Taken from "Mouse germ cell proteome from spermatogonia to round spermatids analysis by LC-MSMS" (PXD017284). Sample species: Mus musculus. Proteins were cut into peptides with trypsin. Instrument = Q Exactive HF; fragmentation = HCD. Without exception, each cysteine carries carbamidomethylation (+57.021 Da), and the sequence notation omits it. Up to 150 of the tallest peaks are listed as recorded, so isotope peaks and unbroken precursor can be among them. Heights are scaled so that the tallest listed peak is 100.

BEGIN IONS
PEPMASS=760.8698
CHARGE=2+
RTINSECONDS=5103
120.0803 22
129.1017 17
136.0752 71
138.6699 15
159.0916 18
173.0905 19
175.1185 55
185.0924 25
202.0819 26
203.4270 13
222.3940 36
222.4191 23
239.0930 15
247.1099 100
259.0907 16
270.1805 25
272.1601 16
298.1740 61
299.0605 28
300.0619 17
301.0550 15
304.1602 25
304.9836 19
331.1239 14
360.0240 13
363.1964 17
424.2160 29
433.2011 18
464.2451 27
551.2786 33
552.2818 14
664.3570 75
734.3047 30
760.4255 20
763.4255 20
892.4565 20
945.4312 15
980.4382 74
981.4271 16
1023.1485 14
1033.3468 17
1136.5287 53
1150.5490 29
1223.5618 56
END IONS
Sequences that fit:
- (+42.01)-AALSGVFVWDEER [0.99]
Modifications: acetylation on the N-terminus | Calculated mass: 1519.7307 Da | Matched intensity: 40% | Backbone bonds with an ion: 8 of 12 | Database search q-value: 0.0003 | Protein's organism: Mus musculus | Observed mass: 1519.725 Da
Assigned peaks: y1 +R (175.1185) | y2 +E (304.1602) | y3 +E (433.2011) | y5 +WD (734.3047) | y7 +FV (980.4382) | y9 +GV (1136.5287) | y10 +S (1223.5618) | b2 +(+42.01)-AA (185.0924) | b3 +L (298.1740) | b5-H2O (424.2160) | a3 (270.1805) | internal-ALS (272.1601) | immonium F (120.0803) | immonium W (159.0916)
Probably co-isolated: NSEATSALAGLLEEEVLSTTSR, 3+, precursor 760.05. Ions: b2 (202.0819) | b3 (331.1239) | y3 (363.1964) | y4 (464.2451) | y5 (551.2786) | y6 (664.3570) | y7 (763.4255) | y10 (1150.5490)